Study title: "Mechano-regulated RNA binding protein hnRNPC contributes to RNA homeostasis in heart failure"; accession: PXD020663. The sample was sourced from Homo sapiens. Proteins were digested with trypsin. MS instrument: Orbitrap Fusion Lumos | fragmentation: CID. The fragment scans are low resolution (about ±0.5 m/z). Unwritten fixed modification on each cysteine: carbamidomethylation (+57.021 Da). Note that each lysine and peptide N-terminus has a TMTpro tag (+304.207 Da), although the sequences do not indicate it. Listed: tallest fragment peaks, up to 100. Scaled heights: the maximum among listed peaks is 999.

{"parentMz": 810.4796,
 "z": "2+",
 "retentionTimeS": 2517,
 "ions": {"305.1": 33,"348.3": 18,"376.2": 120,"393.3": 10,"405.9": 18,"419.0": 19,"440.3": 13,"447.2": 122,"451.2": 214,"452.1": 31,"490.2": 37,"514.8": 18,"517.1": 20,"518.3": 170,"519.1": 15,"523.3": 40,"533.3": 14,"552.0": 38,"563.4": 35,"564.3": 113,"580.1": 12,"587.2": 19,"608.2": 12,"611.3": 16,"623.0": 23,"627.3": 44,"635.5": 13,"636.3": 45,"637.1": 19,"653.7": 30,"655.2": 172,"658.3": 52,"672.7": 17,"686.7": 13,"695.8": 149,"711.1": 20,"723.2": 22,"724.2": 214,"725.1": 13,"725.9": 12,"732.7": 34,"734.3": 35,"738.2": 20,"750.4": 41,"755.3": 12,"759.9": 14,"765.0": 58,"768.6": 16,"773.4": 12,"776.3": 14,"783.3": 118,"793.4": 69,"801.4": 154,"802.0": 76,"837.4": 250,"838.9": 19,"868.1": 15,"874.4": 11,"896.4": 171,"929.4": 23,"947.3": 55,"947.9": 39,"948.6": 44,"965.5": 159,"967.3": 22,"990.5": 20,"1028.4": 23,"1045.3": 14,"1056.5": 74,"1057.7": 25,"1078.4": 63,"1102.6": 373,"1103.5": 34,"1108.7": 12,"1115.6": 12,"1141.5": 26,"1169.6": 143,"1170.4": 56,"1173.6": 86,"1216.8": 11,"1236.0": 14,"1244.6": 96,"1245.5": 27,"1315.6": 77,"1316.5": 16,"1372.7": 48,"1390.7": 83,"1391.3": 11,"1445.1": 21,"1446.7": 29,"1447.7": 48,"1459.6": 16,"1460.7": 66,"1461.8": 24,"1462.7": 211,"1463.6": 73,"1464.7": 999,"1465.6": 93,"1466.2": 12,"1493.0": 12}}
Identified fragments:
  376.2 b1
  447.2 b2
  451.2 y1
  452.1 y1 iso1
  490.2 a3
  518.3 b3
  519.1 b3 iso1
  564.3 y2
  627.3 a4
  655.2 b4
  724.2 y3
  725.1 y3 iso1
  783.3 b5
  801.4 precursor-H2O^2
  837.4 y4
  896.4 b6
  965.5 y5
  1028.4 a7
  1056.5 b7
  1102.6 y6
  1103.5 y6 iso1
  1169.6 b8
  1170.4 b8 iso1
  1173.6 y7
  1244.6 y8
  1245.5 y8 iso1
ID: AAAHQLCLK [confident, 99%]
Chemical formula: C59[13C]14H124N16[15N]4O18S | Calculated monoisotopic mass: 1618.9474 Da | Precursor error: -1.7 ppm | Bond coverage: 8 of 8 | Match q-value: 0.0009 | Taxon: Homo sapiens | Observed mass: 1618.945 Da | Order not fixed by the main ion series: none